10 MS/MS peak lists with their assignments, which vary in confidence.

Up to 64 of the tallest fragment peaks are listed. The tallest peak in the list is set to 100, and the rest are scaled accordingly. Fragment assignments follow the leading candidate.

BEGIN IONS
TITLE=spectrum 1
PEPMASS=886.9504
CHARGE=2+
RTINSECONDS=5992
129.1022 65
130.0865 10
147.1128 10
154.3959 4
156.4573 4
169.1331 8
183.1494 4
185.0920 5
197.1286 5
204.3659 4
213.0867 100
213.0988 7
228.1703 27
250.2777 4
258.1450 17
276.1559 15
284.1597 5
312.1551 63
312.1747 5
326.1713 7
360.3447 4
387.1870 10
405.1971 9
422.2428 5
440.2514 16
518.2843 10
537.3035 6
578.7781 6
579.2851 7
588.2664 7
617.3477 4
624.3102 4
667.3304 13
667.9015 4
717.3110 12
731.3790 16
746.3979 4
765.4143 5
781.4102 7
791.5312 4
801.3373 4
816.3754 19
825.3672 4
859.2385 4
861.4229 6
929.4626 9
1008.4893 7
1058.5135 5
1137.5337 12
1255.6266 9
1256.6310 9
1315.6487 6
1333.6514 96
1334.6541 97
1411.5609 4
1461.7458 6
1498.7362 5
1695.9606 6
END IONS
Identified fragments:
y1 +K: 147.1128
y2 +E: 276.1559
y3 +E: 405.1971
y4 +I: 518.2843
y5 +V: 617.3477
y6 +E: 746.3979
y7 +D: 861.4229
y8 +F: 1008.4893
y9 +E: 1137.5337
y11 +PV: 1333.6514
y11²⁺: 667.3304
y12 +K: 1461.7458
y12²⁺: 731.3790
b2 +PD: 213.0867
b3 +V: 312.1551
b4 +K: 440.2514
b5 +P: 537.3035
b7 +VE: 765.4143
b10²⁺ +FDE: 578.7781
b11 +V: 1255.6266
y1-H2O: 129.1022
y1-NH3: 130.0865
y2-H2O: 258.1450
y3-H2O: 387.1870
y11-H2O: 1315.6487
b4-H2O: 422.2428
a2: 185.0920
a3: 284.1597
PV-CO internal: 169.1331
PV internal: 197.1286
VK internal: 228.1703
PVE internal: 326.1713
PVEFD internal: 588.2664
PVEFDE internal: 717.3110
b10²⁺ isotope: 579.2851
b11 isotope: 1256.6310
y11 isotope: 1334.6541
Leading candidate: PDVKPVEFDEVIEEK
How sure: 99%
Monoisotopic mass: 1771.8880 Da

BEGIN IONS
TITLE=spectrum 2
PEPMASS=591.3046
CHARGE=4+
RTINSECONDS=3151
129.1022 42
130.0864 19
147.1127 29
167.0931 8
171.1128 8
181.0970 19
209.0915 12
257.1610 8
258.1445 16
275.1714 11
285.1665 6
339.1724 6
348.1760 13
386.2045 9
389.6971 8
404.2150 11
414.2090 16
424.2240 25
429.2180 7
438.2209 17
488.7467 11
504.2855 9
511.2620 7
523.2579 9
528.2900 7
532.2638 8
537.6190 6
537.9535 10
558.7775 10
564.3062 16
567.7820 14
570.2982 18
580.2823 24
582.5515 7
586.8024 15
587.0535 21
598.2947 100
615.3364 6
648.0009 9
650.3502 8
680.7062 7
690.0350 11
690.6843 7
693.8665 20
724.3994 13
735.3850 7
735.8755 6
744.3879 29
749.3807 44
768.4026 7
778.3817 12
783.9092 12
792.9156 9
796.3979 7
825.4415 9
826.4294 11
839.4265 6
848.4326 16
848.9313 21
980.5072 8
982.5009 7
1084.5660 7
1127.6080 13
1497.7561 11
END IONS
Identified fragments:
y1 +K: 147.1127
y2 +Q: 275.1714
y3 +E: 404.2150
y9: 1127.6080
y9²⁺: 564.3062
y11²⁺ +AT: 650.3502
y12²⁺ +S: 693.8665
y13²⁺ +T(-h2o): 735.3850
y14²⁺ +P: 783.9092
b3 +GAR: 285.1665
b4 +E: 414.2090
b5 +P: 511.2620
b6 +S: 598.2947
b7²⁺ +P: 348.1760
b8 +T: 796.3979
b10²⁺ +PT(-h2o): 488.7467
b11²⁺ +S: 532.2638
b12²⁺ +A: 567.7820
y1-H2O: 129.1022
y1-NH3: 130.0864
y2-H2O: 257.1610
y2-NH3: 258.1445
y3-H2O: 386.2045
b6-H2O: 580.2823
b7-H2O²⁺: 339.1724
b8-H2O: 778.3817
b8-H2O²⁺: 389.6971
b9-H2O²⁺: 438.2209
b11-H2O²⁺: 523.2579
b12-H2O²⁺: 558.7775
b16-NH3²⁺: 792.9156
a6: 570.2982
a8: 768.4026
p-H2O⁴⁺: 586.8024
p-NH3⁴⁺: 587.0535
PT(-h2o) internal: 181.0970
PLRLED internal: 724.3994
Leading candidate: GAREPSPTPT(-h2o)SATPLRLEDEQK
How sure: 45%
Close rivals: GAREPSPT(-h2o)PTSATPLRLEDEQK - 35%
Same sequence; the site is what is uncertain.

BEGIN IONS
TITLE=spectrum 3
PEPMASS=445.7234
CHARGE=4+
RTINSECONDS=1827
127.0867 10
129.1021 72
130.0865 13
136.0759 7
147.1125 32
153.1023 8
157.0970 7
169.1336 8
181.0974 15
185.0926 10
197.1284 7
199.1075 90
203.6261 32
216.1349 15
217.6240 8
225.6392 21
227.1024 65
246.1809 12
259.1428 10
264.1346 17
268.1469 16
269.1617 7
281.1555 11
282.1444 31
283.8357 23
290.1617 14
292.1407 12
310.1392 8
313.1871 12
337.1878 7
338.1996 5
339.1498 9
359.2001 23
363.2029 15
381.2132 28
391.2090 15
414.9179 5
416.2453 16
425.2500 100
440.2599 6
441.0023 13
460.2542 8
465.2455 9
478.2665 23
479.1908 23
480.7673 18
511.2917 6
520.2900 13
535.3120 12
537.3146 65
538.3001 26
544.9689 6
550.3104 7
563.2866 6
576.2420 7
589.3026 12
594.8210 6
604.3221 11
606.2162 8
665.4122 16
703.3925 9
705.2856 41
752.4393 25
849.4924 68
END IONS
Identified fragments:
y1 +K: 147.1125
y2 +V: 246.1809
y4 +GH: 440.2599
y5 +P: 537.3146
y5²⁺: 269.1617
y6 +K: 665.4122
y7 +S: 752.4393
y8 +P: 849.4924
y8²⁺: 425.2500
y8³⁺: 283.8357
y10²⁺ +PE: 538.3001
y10³⁺: 359.2001
b2 +VP: 197.1284
b4 +TT(ph): 479.1908
b5 +P: 576.2420
b6 +E: 705.2856
y1-H2O: 129.1021
y1-NH3: 130.0865
y5-NH3: 520.2900
y8-H2O²⁺: 416.2453
y9-H2O²⁺: 480.7673
b4-H3PO4: 381.2132
b5-H3PO4: 478.2665
a2: 169.1336
PS-CO internal: 157.0970
PT-H2O internal: 181.0974
PS internal: 185.0926
PT internal: 199.1075
SK internal: 216.1349
PE internal: 227.1024
PGH internal: 292.1407
PSK internal: 313.1871
PGHV internal: 391.2090
PSKPGH internal: 604.3221
PTT(ph)PE internal: 606.2162
Leading candidate: VPTT(ph)PEPEPSKPGHVK
How sure: 70%
Close rivals: VPT(ph)TPEPEPSKPGHVK - 30%
Same sequence; the site is what is uncertain.

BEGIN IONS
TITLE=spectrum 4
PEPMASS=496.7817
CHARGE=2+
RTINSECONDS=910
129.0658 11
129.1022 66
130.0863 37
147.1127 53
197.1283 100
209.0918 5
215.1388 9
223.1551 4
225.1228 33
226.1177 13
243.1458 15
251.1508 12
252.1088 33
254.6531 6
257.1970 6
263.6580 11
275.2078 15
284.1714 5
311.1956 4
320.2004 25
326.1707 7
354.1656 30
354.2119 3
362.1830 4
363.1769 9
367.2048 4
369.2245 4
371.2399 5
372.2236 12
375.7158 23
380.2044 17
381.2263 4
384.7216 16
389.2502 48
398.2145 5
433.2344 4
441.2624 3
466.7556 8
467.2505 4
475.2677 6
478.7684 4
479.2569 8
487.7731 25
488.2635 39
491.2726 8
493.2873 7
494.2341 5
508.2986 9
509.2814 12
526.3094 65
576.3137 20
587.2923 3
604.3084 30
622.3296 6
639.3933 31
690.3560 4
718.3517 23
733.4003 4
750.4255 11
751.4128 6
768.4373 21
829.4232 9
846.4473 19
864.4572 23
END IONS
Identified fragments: none made
Leading candidate: not identified

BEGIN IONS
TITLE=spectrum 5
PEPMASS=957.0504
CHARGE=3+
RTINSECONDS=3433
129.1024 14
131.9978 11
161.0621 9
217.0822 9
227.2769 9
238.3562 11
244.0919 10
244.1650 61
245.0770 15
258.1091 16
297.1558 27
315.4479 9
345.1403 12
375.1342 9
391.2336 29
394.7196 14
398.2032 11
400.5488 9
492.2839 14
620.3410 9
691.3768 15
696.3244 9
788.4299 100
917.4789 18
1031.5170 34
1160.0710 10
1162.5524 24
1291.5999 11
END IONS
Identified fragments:
y2 +PK: 244.1650
y3 +F: 391.2336
y4 +T: 492.2839
y5 +Q: 620.3410
y6 +A: 691.3768
y7 +P: 788.4299
y7²⁺: 394.7196
y8 +E: 917.4789
y9 +N: 1031.5170
y10 +M: 1162.5524
y11 +E: 1291.5999
b3 +GAE: 258.1091
b4 +S: 345.1403
y1-H2O: 129.1024
ES internal: 217.0822
EN internal: 244.0919
ED internal: 245.0770
PAQ internal: 297.1558
EMN internal: 375.1342
PAQT internal: 398.2032
Leading candidate: GAESENNEDEEDEEEMNEPAQTFPK at M+1
How sure: 98%
Monoisotopic mass: 2867.1199 Da

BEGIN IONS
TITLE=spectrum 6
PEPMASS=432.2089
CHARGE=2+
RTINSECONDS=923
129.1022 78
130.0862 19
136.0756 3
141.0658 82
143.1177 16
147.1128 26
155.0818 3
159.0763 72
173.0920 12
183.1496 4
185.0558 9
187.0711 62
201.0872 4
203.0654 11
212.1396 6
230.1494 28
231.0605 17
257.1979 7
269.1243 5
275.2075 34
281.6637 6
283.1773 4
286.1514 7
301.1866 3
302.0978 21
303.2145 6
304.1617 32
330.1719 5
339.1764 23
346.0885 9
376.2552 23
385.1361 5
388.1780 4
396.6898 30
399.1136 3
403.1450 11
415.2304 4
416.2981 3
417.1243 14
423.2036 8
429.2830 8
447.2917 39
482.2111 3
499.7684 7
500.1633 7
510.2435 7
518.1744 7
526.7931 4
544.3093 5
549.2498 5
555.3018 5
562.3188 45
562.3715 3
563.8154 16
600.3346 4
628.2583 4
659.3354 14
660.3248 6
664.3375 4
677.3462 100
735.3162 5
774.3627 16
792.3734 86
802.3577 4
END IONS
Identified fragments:
y1 +K: 147.1128
y2 +K: 275.2075
y3 +T: 376.2552
y4 +A: 447.2917
y5 +D: 562.3188
y5²⁺: 281.6637
y6 +D: 677.3462
y6²⁺: 339.1764
y7 +D: 792.3734
y7²⁺: 396.6898
b2 +AD: 187.0711
b3 +D: 302.0978
b4 +D: 417.1243
y1-H2O: 129.1022
y1-NH3: 130.0862
y2-H2O: 257.1979
y4-H2O: 429.2830
y5-H2O: 544.3093
y6-H2O: 659.3354
y6-NH3: 660.3248
y6-H2O²⁺: 330.1719
y7-H2O: 774.3627
y7-NH3²⁺: 388.1780
b4-H2O: 399.1136
a2: 159.0763
p-H2O²⁺: 423.2036
AT-H2O internal: 155.0818
AT internal: 173.0920
DD-CO internal: 203.0654
TK-H2O internal: 212.1396
TK internal: 230.1494
DD internal: 231.0605
ATK-H2O internal: 283.1773
ATK internal: 301.1866
DDD internal: 346.0885
DDAT internal: 403.1450
Leading candidate: ADDDATKK
How sure: 99%
Monoisotopic mass: 862.4032 Da

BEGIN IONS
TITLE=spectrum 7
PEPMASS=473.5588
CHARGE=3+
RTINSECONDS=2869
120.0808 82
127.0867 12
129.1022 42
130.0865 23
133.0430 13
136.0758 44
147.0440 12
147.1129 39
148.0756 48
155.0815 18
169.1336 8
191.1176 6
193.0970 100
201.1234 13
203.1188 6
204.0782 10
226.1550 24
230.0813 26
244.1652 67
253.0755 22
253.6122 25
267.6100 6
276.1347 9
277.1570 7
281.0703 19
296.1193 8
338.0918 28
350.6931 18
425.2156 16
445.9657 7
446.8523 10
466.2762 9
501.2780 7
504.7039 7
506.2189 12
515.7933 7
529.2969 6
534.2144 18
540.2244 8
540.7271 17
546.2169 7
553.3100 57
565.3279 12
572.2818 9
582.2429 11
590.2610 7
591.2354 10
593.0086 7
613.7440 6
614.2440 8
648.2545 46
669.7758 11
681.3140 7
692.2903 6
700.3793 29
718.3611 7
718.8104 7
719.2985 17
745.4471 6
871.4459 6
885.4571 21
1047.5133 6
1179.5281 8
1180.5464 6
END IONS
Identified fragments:
y1 +K: 147.1129
y3 +YR: 466.2762
y4 +S: 553.3100
y4²⁺: 277.1570
y5 +F: 700.3793
y5²⁺: 350.6931
y8 +GGA: 885.4571
b2 +C(pyrocam)H: 281.0703
b3 +G: 338.0918
b5 +PV: 534.2144
b5²⁺: 267.6100
b6 +G: 591.2354
b6²⁺: 296.1193
b7 +G: 648.2545
b8 +A: 719.2985
y1-H2O: 129.1022
y1-NH3: 130.0865
a2: 253.0755
a5: 506.2189
GP-CO internal: 127.0867
GP internal: 155.0815
GAF internal: 276.1347
imm F: 120.0808
imm Y: 136.0758
Leading candidate: C(pyrocam)HGPVGGAFSYRK
How sure: 75%

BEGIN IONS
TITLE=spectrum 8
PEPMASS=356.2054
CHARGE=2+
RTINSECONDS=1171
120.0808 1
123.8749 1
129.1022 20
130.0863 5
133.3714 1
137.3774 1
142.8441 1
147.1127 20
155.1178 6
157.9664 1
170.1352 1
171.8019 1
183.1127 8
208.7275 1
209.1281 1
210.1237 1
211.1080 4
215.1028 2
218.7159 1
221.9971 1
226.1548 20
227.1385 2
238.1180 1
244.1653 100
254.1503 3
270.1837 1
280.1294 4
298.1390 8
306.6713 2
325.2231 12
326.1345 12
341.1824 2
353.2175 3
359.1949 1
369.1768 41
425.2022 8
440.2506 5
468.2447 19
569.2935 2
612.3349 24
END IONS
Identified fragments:
y1 +K: 147.1127
y2 +P: 244.1653
y3 +D(-h2o): 341.1824
y4 +V: 440.2506
y6 +AT: 612.3349
y6²⁺: 306.6713
b5: 468.2447
y1-H2O: 129.1022
y1-NH3: 130.0863
y2-H2O: 226.1548
y2-NH3: 227.1385
b3-H2O: 254.1503
b4-H2O: 353.2175
TVD(-h2o)-H2O internal: 280.1294
TVD(-h2o) internal: 298.1390
ATVD(-h2o) internal: 369.1768
Leading candidate: VATVD(-h2o)PK
How sure: 65%
Close rivals: VAT(-h2o)VDPK - 15%
Same sequence; the site is what is uncertain.

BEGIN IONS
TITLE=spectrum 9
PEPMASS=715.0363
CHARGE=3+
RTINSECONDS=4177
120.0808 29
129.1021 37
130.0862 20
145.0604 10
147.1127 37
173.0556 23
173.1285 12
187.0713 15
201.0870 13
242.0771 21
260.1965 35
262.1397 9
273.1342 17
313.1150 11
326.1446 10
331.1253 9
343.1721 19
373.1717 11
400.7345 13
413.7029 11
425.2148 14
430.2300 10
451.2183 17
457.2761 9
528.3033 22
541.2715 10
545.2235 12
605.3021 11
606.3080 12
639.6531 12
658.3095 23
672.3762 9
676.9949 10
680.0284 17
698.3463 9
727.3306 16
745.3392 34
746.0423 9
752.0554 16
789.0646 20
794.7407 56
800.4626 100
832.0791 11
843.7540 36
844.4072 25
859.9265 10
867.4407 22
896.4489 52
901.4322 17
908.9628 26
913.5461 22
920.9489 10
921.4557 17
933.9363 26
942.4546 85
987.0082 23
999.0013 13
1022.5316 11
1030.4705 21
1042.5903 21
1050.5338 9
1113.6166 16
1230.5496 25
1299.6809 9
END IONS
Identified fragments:
y1 +K: 147.1127
y2 +L: 260.1965
y7: 800.4626
y7²⁺: 400.7345
y8 +L: 913.5461
y8²⁺: 457.2761
y9 +E: 1042.5903
y10 +A: 1113.6166
y12 +GE: 1299.6809
b4: 545.2235
b5 +L: 658.3095
b6 +S: 745.3392
b6²⁺: 373.1717
b7 +V: 844.4072
b8 +G: 901.4322
b8²⁺: 451.2183
b9 +E: 1030.4705
b11 +AE: 1230.5496
b17²⁺: 942.4546
b18²⁺ +L: 999.0013
y1-H2O: 129.1021
y1-NH3: 130.0862
b6-H2O: 727.3306
b7-H2O²⁺: 413.7029
b17-NH3²⁺: 933.9363
GE internal: 187.0713
EA internal: 201.0870
RAD internal: 343.1721
PTRAD internal: 541.2715
Leading candidate: (carb)-RQC(cam)GLSVGEAELPTRADLK
How sure: 75%

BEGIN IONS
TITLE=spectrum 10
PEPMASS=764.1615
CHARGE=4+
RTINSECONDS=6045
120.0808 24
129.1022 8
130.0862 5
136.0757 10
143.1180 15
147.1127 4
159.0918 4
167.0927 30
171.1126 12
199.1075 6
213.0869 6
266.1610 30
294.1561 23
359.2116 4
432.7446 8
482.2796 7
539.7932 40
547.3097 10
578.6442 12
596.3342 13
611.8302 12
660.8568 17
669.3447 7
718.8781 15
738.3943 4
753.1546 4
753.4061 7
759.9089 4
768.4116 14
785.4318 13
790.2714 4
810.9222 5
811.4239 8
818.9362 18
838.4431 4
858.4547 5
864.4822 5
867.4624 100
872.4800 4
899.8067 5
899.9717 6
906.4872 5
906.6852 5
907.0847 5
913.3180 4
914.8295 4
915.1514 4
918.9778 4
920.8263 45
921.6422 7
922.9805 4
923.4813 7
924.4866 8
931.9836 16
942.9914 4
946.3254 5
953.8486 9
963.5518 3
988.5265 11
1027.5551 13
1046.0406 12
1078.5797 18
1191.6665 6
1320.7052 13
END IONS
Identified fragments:
y1 +K: 147.1127
y10: 1078.5797
y10²⁺: 539.7932
y11 +I: 1191.6665
y11²⁺: 596.3342
y12 +E: 1320.7052
y12²⁺: 660.8568
y20³⁺: 753.4061
b2 +VA: 171.1126
y1-H2O: 129.1022
y1-NH3: 130.0862
a2: 143.1180
imm Y: 136.0757
Leading candidate: VAYGAAVYIRVINNNNEIC(cam)VSLVSAKSK at M+1
How sure: 35%
Close rivals: VAYGAAVYIRVINN(deam)NNEIC(cam)VSLVSAKSK - 15%; VAYGAAVYIRVIN(deam)NNNEIC(cam)VSLVSAKSK - 10%; VAYGAAVYIRVINNNN(deam)EIC(cam)VSLVSAKSK - 5%

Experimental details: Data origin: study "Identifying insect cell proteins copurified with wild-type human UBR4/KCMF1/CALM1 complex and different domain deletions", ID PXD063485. The origin of the sample is Trichoplusia ni. Recorded for this sample: strain: High Five cells; material: purified recombinant human UBR4/KCMF1/CALM1 complex with copurified insect proteins; extract: HisTrap affinity and size-exclusion purification. The digest was prepared with trypsin. Mass spectrometer: Orbitrap Exploris 480. Fragmentation method: HCD.